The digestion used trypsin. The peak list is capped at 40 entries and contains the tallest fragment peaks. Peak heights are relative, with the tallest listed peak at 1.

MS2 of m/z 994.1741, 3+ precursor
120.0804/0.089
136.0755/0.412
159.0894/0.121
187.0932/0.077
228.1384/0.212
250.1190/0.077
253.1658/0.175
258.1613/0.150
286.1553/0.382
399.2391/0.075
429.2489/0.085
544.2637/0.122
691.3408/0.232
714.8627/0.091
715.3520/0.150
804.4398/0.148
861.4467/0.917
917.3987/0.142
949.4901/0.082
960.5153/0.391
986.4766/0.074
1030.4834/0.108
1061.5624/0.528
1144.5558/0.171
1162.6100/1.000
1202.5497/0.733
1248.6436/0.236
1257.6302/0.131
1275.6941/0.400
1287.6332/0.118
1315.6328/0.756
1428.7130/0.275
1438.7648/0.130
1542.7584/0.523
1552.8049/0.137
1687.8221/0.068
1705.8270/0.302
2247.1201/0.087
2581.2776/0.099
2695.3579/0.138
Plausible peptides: unknown